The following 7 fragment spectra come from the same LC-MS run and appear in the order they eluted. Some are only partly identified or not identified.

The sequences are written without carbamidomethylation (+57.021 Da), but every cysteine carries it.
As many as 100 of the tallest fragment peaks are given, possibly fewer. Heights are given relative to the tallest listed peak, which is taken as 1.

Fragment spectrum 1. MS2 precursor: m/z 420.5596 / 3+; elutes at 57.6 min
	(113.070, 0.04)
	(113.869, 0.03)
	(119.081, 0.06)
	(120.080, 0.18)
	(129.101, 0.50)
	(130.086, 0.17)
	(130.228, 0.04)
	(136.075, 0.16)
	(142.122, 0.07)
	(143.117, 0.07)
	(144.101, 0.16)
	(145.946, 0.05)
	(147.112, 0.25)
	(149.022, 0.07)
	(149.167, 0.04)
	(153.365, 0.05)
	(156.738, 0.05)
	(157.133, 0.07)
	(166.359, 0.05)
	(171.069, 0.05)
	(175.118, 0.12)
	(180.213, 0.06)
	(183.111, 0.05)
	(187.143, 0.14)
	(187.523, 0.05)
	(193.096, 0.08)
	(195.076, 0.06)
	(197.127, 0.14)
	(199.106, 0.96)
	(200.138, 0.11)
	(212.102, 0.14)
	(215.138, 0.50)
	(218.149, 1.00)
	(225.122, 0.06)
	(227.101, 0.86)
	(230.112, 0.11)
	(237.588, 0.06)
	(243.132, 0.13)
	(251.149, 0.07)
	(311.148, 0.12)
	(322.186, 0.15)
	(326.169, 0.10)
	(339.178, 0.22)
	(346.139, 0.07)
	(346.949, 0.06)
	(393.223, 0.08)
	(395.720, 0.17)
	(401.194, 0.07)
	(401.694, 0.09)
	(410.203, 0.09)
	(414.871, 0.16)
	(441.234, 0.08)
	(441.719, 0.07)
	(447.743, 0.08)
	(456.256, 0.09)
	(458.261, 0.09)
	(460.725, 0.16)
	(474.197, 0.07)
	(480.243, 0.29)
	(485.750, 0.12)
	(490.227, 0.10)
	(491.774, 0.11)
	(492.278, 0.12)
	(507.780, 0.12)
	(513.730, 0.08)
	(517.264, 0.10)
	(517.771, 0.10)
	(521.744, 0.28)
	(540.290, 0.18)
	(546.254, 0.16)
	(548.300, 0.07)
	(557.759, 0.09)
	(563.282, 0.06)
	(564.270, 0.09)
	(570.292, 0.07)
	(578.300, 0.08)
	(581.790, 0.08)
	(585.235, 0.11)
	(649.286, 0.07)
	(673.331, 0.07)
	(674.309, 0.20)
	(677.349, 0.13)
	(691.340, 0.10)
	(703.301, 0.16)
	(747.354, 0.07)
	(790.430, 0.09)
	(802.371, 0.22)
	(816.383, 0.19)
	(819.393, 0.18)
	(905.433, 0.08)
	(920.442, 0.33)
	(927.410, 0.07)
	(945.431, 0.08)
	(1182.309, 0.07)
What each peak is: 175.118 is y1 | 322.186 is y2 | 393.223 is y3 | 540.290 is y4 | 677.349 is y5 | 339.178 is y5(2+) | 790.430 is y6 | 395.720 is y6(2+) | 507.780 is y8-17(2+) | 120.080 is immonium F
Best match: NNQLLHFAFR (good)
Mods: none
Formula: C58H86N18O14
Precursor neutral mass: 1258.657 Da

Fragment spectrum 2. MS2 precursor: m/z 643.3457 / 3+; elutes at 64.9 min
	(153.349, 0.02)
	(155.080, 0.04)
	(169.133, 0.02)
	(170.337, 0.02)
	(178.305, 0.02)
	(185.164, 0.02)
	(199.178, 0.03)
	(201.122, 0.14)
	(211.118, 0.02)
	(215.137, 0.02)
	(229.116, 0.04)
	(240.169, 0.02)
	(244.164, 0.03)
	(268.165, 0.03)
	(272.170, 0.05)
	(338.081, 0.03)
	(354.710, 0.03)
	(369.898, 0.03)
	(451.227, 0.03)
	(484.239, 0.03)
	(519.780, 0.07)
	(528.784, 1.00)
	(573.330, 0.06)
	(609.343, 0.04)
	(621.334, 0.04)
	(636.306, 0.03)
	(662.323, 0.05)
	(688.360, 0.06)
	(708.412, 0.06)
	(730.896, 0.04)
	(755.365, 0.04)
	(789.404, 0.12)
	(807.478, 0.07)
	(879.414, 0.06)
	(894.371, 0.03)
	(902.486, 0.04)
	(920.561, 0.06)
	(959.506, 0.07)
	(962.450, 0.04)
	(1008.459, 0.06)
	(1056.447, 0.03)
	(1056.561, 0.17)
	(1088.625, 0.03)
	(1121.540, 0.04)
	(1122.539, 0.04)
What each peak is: 451.227 is y3 | 621.334 is y5 | 879.414 is y7 | 1008.459 is y8 | 1121.540 is y9 | 609.343 is b5 | 708.412 is b6 | 354.710 is b6(2+) | 807.478 is b7 | 920.561 is b8 | 1122.539 is y9 iso1
Best match: RPINQVVLEEEAVEFR (good)
Mods: none
Formula: C85H138N24O27
Precursor neutral mass: 1927.015 Da
Probably co-isolated: DIPGLTDTTVPR, charge 2, m/z 642.84; its peaks: 229.116 is b2 | 272.170 is y2 | 573.330 is y5 | 688.360 is y6 | 789.404 is y7 | 902.486 is y8 | 959.506 is y9 | 1056.561 is y10

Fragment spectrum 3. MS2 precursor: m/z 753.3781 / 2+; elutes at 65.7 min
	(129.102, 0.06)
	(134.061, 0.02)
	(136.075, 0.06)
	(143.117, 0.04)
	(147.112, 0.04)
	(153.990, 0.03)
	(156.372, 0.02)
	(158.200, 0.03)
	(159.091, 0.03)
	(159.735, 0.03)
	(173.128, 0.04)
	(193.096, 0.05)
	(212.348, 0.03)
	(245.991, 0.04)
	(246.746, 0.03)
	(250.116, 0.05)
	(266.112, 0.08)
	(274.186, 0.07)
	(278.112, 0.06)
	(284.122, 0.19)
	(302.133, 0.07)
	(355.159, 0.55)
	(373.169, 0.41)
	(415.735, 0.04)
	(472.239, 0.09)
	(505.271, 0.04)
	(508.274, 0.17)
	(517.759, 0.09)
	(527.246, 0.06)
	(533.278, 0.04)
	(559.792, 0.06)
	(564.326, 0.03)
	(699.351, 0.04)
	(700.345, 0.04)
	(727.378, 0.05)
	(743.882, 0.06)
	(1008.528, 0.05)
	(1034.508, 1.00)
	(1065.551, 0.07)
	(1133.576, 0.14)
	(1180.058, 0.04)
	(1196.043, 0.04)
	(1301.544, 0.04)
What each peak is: 147.112 is y1 | 508.274 is y4 | 1034.508 is y9 | 517.759 is y9(2+) | 1133.576 is y10 | 302.133 is b3 | 373.169 is b4 | 472.239 is b5 | 129.102 is y1-18 | 284.122 is b3-18 | 355.159 is b4-18 | 527.246 is int. PSDNL | 136.075 is immonium Y
Best match: [Acetyl]-ATSAVPSDNLPTYK (good)
Mods: acetylation on the N-terminus
Formula: C66H104N16O24
Precursor neutral mass: 1504.742 Da

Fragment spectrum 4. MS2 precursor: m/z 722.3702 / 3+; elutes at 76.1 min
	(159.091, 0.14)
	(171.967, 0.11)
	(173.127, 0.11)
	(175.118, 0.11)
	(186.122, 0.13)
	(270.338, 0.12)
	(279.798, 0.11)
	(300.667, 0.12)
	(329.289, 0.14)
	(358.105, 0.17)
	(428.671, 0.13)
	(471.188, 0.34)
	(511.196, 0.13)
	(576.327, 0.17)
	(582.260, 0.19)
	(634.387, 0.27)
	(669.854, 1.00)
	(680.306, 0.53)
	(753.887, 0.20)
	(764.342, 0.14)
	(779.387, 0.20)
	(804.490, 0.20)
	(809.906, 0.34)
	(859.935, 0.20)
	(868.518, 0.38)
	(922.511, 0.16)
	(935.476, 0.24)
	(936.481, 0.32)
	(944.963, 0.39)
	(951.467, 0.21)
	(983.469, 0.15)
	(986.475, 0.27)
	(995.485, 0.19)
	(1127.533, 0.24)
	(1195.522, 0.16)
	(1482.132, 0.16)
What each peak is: none made
Best match: no peptide assigned
Precursor neutral mass: 2164.089 Da

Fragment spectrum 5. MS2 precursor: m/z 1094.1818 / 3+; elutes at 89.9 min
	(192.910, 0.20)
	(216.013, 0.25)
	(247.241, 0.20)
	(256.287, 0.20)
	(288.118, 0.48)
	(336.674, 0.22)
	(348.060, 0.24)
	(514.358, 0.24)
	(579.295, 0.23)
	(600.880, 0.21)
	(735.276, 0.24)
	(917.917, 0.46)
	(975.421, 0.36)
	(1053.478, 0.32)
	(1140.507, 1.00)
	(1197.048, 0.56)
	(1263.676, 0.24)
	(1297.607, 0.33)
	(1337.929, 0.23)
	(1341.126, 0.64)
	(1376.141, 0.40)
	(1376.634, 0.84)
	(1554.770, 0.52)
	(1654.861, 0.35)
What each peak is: 917.917 is y17(2+) | 1053.478 is y20(2+) | 1140.507 is y22(2+) | 1197.048 is y23(2+) | 1376.141 is y27(2+) | 288.118 is b3 | 1376.634 is y27(2+) iso1
Best match: TDALEASSLLSSGVDCGTEETSLHSSFGLGPR (good)
Mods: only the fixed ones
Formula: C136H218N38O54S
Precursor neutral mass: 3279.524 Da

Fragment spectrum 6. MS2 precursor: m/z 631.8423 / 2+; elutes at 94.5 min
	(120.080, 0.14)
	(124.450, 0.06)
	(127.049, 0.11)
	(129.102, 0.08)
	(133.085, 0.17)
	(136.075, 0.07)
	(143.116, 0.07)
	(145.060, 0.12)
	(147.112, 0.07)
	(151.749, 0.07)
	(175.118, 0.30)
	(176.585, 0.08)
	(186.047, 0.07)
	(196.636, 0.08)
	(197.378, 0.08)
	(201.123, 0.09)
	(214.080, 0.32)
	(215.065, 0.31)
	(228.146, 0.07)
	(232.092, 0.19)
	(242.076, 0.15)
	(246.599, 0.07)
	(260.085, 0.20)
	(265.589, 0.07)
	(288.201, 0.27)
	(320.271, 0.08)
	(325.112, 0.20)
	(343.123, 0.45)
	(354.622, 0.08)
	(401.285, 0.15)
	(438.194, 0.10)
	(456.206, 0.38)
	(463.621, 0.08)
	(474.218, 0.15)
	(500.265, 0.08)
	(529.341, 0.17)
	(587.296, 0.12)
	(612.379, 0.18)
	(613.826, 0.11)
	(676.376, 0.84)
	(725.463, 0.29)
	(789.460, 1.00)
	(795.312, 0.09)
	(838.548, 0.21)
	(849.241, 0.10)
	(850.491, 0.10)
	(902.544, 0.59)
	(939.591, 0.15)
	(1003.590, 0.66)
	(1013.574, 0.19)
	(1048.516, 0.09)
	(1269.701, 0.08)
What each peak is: none made
Best match: no reliable match
Precursor neutral mass: 1261.670 Da

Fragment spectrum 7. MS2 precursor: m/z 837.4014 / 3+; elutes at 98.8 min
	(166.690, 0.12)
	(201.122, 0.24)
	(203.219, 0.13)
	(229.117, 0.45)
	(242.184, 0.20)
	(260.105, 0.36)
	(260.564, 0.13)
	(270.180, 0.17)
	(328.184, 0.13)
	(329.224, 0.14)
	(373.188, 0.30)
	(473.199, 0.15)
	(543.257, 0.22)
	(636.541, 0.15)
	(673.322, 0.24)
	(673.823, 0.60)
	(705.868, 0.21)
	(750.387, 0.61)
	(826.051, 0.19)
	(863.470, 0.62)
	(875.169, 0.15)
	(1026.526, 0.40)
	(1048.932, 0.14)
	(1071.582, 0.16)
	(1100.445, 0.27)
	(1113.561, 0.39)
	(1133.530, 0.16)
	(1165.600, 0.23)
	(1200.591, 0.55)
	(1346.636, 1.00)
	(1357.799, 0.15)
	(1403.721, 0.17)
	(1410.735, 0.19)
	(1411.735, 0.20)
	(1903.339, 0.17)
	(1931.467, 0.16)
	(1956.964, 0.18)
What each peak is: 750.387 is y6 | 863.470 is y7 | 1026.526 is y8 | 1113.561 is y9 | 1200.591 is y10 | 1410.735 is y12 | 705.868 is y12(2+) | 260.105 is b2 | 373.188 is b3 | 1100.445 is b10 | 543.257 is b5-18 | 201.122 is int. LS | 1411.735 is y12 iso1
Best match: VCLTSPDPDDPLSSYINANYIR (good)
Mods: only the fixed ones
Formula: C109H168N28O38S
Precursor neutral mass: 2509.182 Da

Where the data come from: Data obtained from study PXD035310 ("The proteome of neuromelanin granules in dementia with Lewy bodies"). This sample is of Homo sapiens origin. Digestion of the proteins employed trypsin. Fragmentation was carried out by HCD, with Orbitrap Fusion Lumos as the instrument.